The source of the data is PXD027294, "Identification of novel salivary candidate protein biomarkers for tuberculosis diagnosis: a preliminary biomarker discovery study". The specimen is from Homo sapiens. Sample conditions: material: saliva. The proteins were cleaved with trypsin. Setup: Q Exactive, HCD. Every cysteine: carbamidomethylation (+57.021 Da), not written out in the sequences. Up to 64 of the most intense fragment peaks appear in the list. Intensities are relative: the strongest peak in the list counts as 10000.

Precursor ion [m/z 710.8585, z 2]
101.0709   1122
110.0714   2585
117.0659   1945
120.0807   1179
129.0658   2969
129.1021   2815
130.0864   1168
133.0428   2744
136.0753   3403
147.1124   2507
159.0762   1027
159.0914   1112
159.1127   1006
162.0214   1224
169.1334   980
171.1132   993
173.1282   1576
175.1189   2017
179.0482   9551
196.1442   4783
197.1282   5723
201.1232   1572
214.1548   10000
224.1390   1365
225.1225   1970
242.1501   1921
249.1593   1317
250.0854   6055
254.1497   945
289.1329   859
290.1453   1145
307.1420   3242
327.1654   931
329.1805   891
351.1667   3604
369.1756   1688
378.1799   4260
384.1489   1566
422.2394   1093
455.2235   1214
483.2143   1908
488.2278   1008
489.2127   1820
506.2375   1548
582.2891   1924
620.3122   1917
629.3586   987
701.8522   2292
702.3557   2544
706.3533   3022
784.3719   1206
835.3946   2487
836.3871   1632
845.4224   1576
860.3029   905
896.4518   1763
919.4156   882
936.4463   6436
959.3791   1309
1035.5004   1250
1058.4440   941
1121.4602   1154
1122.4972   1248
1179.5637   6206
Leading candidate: QIGSVTESIQACK
Confidence: toss-up
Competing matches: QIGSVTESLQACK [toss-up]
I/L variants: identical fragment masses.
Neutral mass: 1419.702 Da
Peak assignments under the best match:
| m/z | ion |
|---|---|
| 101.07 | a1 |
| 129.10 | y1-H2O |
| 130.09 | y1-NH3 |
| 133.04 | Imm-C(cam) |
| 147.11 | y1 |
| 171.11 | internal IG |
| 173.13 | internal VT-CO |
| 201.12 | internal VT |
| 214.15 | a2 |
| 224.14 | b2-H2O |
| 225.12 | b2-NH3 |
| 242.15 | b2 |
| 289.13 | y2-H2O |
| 307.14 | y2 |
| 329.18 | internal SIQ |
| 369.18 | b4-NH3 |
| 378.18 | y3 |
| 488.23 | y4-H2O |
| 489.21 | y4-NH3 |
| 506.24 | y4 |
| 701.85 | p-H2O++ |
| 702.36 | p-H2O++ isotope |
| 706.35 | y6 |
| 835.39 | y7 |
| 919.42 | y8-NH3 |
| 936.45 | y8 |
| 1179.56 | y11 |